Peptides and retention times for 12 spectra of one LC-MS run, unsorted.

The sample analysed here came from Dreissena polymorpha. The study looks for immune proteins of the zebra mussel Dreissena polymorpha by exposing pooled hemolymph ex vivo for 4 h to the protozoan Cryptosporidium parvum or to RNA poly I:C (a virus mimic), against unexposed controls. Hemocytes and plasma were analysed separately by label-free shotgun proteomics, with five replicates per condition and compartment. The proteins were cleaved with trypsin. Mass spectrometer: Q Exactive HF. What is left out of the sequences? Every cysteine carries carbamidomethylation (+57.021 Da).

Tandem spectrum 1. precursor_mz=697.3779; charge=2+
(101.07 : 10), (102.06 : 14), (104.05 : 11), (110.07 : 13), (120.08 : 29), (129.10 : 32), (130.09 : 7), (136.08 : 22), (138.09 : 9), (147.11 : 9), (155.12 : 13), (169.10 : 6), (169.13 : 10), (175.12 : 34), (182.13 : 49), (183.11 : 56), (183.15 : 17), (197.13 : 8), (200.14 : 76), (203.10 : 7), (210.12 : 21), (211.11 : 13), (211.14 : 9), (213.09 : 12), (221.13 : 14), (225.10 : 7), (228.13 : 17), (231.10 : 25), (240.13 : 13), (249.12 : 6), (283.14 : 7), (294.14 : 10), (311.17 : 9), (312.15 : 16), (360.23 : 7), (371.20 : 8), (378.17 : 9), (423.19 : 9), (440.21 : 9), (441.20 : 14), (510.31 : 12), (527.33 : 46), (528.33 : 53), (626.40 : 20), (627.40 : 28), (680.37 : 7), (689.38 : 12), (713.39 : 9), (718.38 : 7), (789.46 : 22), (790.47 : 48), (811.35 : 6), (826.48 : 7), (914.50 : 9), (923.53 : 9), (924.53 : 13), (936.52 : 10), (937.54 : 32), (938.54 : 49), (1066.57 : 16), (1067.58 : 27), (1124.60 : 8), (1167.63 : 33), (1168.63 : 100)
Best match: QVTEFYVPAAIR
ID confidence: 99%
Peaks accounted for: 101.07 = a1, 102.06 = E immonium, 120.08 = F immonium, 136.08 = Y immonium, 175.12 = y1, 200.14 = a2, 210.12 = b2-H2O, 211.11 = b2-NH3, 228.13 = b2, 240.13 = int PAA, 311.17 = b3-H2O, 312.15 = b3-NH3, 378.17 = int TEF, 440.21 = b4-H2O, 441.20 = b4-NH3, 510.31 = y5-NH3, 527.33 = y5, 626.40 = y6, 789.46 = y7, 936.52 = y8
RT: 67.2 min

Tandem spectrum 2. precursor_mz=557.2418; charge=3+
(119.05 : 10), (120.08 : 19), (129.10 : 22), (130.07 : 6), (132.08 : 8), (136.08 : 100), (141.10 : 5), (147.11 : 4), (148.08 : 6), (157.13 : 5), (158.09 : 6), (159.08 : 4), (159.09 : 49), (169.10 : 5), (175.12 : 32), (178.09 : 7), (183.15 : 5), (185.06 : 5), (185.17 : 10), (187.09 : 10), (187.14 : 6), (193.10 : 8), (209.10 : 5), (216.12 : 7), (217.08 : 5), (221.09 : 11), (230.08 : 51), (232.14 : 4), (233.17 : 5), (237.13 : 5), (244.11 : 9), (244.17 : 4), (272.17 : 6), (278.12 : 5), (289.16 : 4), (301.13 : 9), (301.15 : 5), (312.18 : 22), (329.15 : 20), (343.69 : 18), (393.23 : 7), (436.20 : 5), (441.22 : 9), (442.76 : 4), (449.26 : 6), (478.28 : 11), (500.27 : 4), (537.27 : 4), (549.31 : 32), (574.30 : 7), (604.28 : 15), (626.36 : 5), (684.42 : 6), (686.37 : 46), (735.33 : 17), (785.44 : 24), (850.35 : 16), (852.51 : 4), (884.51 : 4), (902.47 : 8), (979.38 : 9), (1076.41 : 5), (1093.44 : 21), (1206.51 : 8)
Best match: YGGWINEDMYEHR
ID confidence: 99%
Peaks accounted for: 136.08 = Y immonium, 158.09 = y1-NH3, 159.09 = W immonium, 175.12 = y1, 193.10 = a2, 221.09 = b2, 278.12 = b3, 301.13 = int GGW, 312.18 = y2, 441.22 = y3, 604.28 = y4, 735.33 = y5, 850.35 = y6, 979.38 = y7, 1076.41 = y8-NH3, 1093.44 = y8, 1206.51 = y9
RT: 53.3 min

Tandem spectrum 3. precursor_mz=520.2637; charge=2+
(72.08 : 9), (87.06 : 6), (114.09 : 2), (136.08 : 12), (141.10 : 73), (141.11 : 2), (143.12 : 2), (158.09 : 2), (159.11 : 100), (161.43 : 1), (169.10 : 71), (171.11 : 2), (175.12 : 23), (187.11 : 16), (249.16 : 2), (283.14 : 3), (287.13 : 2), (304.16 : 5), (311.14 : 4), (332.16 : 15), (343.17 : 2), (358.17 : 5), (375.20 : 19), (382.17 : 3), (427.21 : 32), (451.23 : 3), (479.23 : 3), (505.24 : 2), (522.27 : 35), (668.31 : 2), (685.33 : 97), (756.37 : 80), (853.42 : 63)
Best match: SVPAYFAER
ID confidence: 99%
Peaks accounted for: 72.08 = V immonium, 136.08 = Y immonium, 158.09 = y1-NH3, 159.11 = a2, 169.10 = b2-H2O, 175.12 = y1, 187.11 = b2, 283.14 = int YF-CO, 287.13 = y2-NH3, 304.16 = y2, 311.14 = int YF, 332.16 = int PAY, 343.17 = y5^2, 358.17 = y3-NH3, 375.20 = y3, 382.17 = int AYF, 427.21 = y7^2, 479.23 = int PAYF, 505.24 = y4-NH3, 522.27 = y4, 685.33 = y5, 756.37 = y6, 853.42 = y7
RT: 46.0 min

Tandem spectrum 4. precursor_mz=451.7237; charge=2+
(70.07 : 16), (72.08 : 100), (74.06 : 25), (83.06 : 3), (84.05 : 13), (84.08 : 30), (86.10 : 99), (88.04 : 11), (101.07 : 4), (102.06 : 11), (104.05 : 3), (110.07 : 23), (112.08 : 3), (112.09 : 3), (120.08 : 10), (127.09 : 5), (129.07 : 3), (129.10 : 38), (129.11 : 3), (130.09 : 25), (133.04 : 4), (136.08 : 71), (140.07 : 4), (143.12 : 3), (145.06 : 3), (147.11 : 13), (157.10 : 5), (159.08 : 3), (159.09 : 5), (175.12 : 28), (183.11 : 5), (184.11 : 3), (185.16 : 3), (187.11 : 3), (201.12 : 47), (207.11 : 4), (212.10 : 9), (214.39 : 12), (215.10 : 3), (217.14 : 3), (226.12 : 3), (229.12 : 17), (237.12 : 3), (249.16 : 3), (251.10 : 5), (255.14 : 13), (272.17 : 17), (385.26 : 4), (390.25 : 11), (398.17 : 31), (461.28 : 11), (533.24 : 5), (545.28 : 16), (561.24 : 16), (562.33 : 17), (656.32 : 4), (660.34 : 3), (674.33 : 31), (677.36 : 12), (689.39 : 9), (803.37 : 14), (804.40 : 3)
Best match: VEECLPR
ID confidence: 99%
Peaks accounted for: 70.07 = P immonium, 72.08 = V immonium, 84.05 = E-H2O immonium, 86.10 = L/I immonium, 102.06 = E immonium, 112.09 = R-NH3 immonium, 129.11 = R immonium, 133.04 = C(cam) immonium, 175.12 = y1, 201.12 = a2, 229.12 = b2, 255.14 = y2-NH3, 272.17 = y2, 385.26 = y3, 545.28 = y4, 656.32 = y5-H2O, 674.33 = y5, 803.37 = y6
RT: 28.7 min

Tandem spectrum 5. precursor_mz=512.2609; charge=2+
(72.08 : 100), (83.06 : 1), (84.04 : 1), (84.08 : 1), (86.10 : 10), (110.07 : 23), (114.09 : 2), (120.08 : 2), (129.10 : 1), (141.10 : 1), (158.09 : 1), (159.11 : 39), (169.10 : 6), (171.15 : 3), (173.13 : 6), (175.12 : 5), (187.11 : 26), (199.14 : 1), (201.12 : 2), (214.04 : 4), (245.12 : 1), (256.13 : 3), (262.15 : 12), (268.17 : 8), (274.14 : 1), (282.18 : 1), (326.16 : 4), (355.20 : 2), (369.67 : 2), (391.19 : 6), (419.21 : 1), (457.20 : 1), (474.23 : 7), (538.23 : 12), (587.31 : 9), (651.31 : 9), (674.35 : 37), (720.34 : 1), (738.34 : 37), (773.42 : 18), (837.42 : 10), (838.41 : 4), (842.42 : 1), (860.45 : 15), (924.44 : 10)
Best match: VSVSIM(+15.99)ESR
ID confidence: 99%
Peaks accounted for: 72.08 = V immonium, 84.04 = E-H2O immonium, 86.10 = L/I immonium, 158.09 = y1-NH3, 159.11 = a2, 169.10 = b2-H2O, 173.13 = int SI-CO, 175.12 = y1, 187.11 = b2, 201.12 = int SI, 245.12 = y2-NH3, 256.13 = int SVS-H2O, 262.15 = y2, 268.17 = b3-H2O, 274.14 = int SVS, 326.16 = y5^2, 355.20 = b4-H2O, 369.67 = y6^2, 391.19 = y3, 419.21 = y7^2, 474.23 = y4-CH4SO, 538.23 = y4, 587.31 = y5-CH4SO, 651.31 = y5, 674.35 = y6-CH4SO, 720.34 = y6-H2O, 738.34 = y6, 773.42 = y7-CH4SO, 837.42 = y7, 860.45 = y8-CH4SO, 924.44 = y8
RT: 32.4 min

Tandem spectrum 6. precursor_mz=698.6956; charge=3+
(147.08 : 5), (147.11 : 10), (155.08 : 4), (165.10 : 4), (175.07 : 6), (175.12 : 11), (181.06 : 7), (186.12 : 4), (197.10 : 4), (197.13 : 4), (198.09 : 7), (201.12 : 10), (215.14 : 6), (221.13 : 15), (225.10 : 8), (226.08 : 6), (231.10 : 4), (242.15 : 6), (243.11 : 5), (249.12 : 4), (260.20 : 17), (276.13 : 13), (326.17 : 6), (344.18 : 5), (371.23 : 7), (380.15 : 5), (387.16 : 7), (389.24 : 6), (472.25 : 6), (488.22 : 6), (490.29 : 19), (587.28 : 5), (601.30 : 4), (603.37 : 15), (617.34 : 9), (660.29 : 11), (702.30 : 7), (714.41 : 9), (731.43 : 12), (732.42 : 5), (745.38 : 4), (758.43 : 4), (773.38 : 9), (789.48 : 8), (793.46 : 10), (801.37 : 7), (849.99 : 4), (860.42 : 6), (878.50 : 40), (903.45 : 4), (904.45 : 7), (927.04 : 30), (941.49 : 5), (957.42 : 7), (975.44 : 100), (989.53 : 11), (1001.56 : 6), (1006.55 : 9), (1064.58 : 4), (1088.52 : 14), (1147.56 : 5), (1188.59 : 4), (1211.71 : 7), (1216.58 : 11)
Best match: SSVDRDISDIQFQITEIK
ID confidence: 99%
Peaks accounted for: 147.08 = a2, 147.11 = y1, 175.07 = b2, 197.13 = int IT-H2O, 201.12 = int IS, 215.14 = int IT, 231.10 = int TE, 242.15 = int IQ, 260.20 = y2, 276.13 = int QF, 326.17 = int ITE-H2O, 344.18 = int ITE, 371.23 = y3-H2O, 387.16 = int DRD, 389.24 = y3, 472.25 = int RDIS, 488.22 = b9^2, 490.29 = y4, 603.37 = y5, 660.29 = b6, 714.41 = y6-NH3, 731.43 = y6, 773.38 = b7, 860.42 = b8, 878.50 = y7, 957.42 = b9-H2O, 975.44 = b9, 989.53 = y8-NH3, 1006.55 = y8, 1088.52 = b10, 1188.59 = a11, 1216.58 = b11
RT: 73.8 min

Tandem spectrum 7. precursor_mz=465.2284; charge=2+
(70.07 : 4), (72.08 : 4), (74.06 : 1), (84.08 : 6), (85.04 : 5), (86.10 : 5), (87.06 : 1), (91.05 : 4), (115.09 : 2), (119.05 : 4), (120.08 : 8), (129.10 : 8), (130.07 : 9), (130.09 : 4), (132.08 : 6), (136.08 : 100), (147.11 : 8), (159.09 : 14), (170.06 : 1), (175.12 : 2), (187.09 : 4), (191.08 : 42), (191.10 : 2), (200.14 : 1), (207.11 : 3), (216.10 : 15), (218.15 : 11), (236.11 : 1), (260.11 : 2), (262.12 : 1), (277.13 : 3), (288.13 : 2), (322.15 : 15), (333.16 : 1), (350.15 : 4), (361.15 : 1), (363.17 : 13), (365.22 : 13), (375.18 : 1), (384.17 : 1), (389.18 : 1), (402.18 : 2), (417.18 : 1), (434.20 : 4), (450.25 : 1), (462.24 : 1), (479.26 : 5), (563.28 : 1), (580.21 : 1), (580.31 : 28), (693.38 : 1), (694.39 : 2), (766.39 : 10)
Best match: YWTNFAK
ID confidence: 99%
Peaks accounted for: 74.06 = T immonium, 84.08 = K-NH3 immonium, 87.06 = N immonium, 120.08 = F immonium, 129.10 = y1-H2O, 130.09 = y1-NH3, 136.08 = Y immonium, 147.11 = y1, 159.09 = W immonium, 200.14 = y2-H2O, 216.10 = int TN, 218.15 = y2, 262.12 = int NF, 288.13 = int WT, 322.15 = a2, 333.16 = int NFA, 350.15 = b2, 363.17 = int TNF, 365.22 = y3, 375.18 = y6-NH3^2, 434.20 = int TNFA, 462.24 = y4-NH3, 479.26 = y4, 563.28 = y5-NH3, 580.31 = y5, 766.39 = y6
RT: 47.4 min

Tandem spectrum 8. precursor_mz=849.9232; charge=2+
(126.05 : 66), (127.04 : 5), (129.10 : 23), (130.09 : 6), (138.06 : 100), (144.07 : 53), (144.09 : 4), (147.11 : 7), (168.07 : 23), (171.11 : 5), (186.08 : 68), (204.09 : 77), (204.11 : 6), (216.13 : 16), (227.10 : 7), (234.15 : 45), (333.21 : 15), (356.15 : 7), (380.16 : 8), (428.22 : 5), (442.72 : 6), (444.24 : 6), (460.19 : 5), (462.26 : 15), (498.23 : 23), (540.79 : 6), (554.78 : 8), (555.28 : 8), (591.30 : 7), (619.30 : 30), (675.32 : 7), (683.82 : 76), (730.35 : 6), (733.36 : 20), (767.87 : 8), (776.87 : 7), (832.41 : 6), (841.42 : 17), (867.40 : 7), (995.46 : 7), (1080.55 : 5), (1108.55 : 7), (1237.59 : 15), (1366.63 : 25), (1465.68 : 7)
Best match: SSGQVDRHQIEEVSK
ID confidence: 99%
Peaks accounted for: 129.10 = y1-H2O, 130.09 = y1-NH3, 147.11 = y1, 216.13 = y2-H2O, 234.15 = y2, 333.21 = y3, 444.24 = y4-H2O, 462.26 = y4, 498.23 = b9^2, 554.78 = b10^2, 555.28 = b10^2 isotope, 591.30 = y5, 619.30 = b11^2, 675.32 = b12-NH3^2, 683.82 = b12^2, 730.35 = b7, 733.36 = b13^2, 767.87 = b14-H2O^2, 776.87 = b14^2, 841.42 = parent-NH3^2, 867.40 = b8, 995.46 = b9, 1080.55 = a10, 1108.55 = b10, 1237.59 = b11, 1366.63 = b12, 1465.68 = b13
RT: 20.3 min

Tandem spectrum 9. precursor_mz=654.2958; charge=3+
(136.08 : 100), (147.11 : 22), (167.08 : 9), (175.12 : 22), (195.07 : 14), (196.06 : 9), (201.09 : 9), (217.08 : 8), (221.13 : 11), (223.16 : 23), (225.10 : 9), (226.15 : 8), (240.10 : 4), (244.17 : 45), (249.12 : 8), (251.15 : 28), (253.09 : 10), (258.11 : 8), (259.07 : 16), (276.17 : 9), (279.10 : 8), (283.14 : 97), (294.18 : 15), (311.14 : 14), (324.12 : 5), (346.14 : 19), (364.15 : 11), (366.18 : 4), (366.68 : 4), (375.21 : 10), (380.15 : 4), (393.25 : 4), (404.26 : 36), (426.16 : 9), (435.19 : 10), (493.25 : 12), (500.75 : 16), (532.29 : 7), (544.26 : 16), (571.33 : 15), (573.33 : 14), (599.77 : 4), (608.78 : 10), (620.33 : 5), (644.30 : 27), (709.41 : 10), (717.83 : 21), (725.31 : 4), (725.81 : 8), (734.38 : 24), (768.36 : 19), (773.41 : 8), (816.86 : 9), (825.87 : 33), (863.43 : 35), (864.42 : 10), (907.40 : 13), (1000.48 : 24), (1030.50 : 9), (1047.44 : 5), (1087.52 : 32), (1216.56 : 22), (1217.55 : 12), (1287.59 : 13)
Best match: FYDTFAESHENTDKTR
ID confidence: 99%
Peaks accounted for: 136.08 = Y immonium, 175.12 = y1, 201.09 = int AE, 217.08 = int DT, 221.13 = int TF-CO, 225.10 = int SH, 249.12 = int TF, 276.17 = y2, 279.10 = int YD, 283.14 = a2, 311.14 = b2, 346.14 = int DTF-H2O, 364.15 = int DTF, 380.15 = int YDT, 404.26 = y3, 426.16 = b3, 435.19 = int DTFA, 500.75 = y8^2, 544.26 = y9^2, 599.77 = y10-H2O^2, 608.78 = y10^2, 620.33 = y5, 644.30 = y11^2, 717.83 = y12^2, 734.38 = y6, 768.36 = y13^2, 816.86 = y14-H2O^2, 825.87 = y14^2, 863.43 = y7, 907.40 = y15^2, 1000.48 = y8, 1087.52 = y9, 1216.56 = y10, 1287.59 = y11
RT: 32.4 min

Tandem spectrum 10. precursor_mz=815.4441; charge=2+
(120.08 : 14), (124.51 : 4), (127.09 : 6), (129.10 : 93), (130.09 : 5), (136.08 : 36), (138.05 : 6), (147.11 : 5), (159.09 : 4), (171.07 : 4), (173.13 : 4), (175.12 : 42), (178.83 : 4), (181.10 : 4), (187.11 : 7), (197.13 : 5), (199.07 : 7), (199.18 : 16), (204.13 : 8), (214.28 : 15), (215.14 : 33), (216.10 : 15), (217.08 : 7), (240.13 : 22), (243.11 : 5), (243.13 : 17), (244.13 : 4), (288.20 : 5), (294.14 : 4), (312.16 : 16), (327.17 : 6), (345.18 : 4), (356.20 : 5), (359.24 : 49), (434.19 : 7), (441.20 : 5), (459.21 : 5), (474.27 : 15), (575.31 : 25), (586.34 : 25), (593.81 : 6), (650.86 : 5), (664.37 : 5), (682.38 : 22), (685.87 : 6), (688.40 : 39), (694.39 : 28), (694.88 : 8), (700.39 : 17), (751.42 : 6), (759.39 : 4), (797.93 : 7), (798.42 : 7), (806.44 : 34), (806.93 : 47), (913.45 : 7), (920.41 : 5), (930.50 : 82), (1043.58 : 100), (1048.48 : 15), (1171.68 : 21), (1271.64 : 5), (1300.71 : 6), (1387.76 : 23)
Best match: ELSEKLNQLTDAIR
ID confidence: 99%
Peaks accounted for: 175.12 = y1, 199.07 = int SE-H2O, 215.14 = a2, 217.08 = int SE, 243.11 = int NQ, 243.13 = b2, 288.20 = y2, 312.16 = b3-H2O, 327.17 = int SEK-H2O, 345.18 = int SEK, 356.20 = int LNQ, 359.24 = y3, 441.20 = b4-H2O, 459.21 = b4, 474.27 = y4, 575.31 = y5, 586.34 = y10^2, 650.86 = y11^2, 682.38 = b6-H2O, 685.87 = y12-NH3^2, 688.40 = y6, 700.39 = b6, 806.44 = parent-H2O^2, 806.93 = parent-NH3^2, 930.50 = y8, 1043.58 = y9, 1171.68 = y10, 1271.64 = b11, 1300.71 = y11, 1387.76 = y12
RT: 60.3 min

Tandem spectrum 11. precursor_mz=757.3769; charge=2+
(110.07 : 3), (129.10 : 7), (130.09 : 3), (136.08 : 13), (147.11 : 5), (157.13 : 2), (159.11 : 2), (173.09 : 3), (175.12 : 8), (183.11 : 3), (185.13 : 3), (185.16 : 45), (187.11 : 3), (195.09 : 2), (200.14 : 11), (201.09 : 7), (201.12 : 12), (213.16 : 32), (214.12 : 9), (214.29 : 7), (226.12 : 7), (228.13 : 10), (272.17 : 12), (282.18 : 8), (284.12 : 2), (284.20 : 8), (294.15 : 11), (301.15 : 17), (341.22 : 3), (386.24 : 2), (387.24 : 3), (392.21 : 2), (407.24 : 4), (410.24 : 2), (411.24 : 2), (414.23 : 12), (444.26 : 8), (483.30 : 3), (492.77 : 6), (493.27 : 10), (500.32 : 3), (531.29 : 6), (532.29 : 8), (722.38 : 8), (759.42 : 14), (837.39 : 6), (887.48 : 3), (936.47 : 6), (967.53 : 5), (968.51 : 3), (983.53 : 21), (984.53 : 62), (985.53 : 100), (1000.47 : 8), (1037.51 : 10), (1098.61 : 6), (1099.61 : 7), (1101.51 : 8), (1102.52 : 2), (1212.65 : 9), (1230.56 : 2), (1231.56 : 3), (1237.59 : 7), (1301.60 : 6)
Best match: VLAETYDSDLIM(+15.99)K
ID confidence: 99%
Peaks accounted for: 129.10 = y1-H2O, 130.09 = y1-NH3, 136.08 = Y immonium, 147.11 = y1, 185.16 = a2, 213.16 = b2, 284.20 = b3, 294.15 = y2, 407.24 = y3, 722.38 = y6, 837.39 = y7, 936.47 = y8-CH4SO, 1000.47 = y8, 1037.51 = y9-CH4SO, 1101.51 = y9, 1230.56 = y10, 1231.56 = y10 isotope, 1237.59 = y11-CH4SO, 1301.60 = y11
RT: 55.5 min

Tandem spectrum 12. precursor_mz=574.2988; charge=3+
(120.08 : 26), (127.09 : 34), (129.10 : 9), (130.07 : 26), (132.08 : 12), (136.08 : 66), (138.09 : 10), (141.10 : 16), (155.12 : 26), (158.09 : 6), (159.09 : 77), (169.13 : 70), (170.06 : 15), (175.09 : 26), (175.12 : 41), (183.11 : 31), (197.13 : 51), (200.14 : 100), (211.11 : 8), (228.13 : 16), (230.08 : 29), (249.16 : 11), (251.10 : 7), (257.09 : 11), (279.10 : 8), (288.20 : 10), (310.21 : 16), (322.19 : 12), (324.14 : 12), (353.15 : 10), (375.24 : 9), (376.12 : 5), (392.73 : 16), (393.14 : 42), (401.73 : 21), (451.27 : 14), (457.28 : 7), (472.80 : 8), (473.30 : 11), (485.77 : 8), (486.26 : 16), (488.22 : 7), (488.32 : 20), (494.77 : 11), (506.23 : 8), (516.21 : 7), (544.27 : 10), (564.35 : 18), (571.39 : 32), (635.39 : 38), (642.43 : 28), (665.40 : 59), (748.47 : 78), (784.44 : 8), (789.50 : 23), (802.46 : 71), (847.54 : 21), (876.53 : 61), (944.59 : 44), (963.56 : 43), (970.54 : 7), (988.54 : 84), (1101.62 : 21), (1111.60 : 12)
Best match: NLNDYIWHTLYIR
ID confidence: 99%
Peaks accounted for: 136.08 = Y immonium, 158.09 = y1-NH3, 159.09 = W immonium, 175.12 = y1, 200.14 = a2, 211.11 = b2-NH3, 228.13 = b2, 230.08 = int ND, 251.10 = int DY-CO, 279.10 = int DY, 288.20 = y2, 324.14 = int WH, 392.73 = y6-H2O^2, 393.14 = int NDY, 401.73 = y6^2, 451.27 = y3, 485.77 = y7-H2O^2, 486.26 = y7-NH3^2, 494.77 = y7^2, 506.23 = int LNDY, 564.35 = y4, 665.40 = y5, 784.44 = y6-H2O, 802.46 = y6, 988.54 = y7, 1101.62 = y8
RT: 78.3 min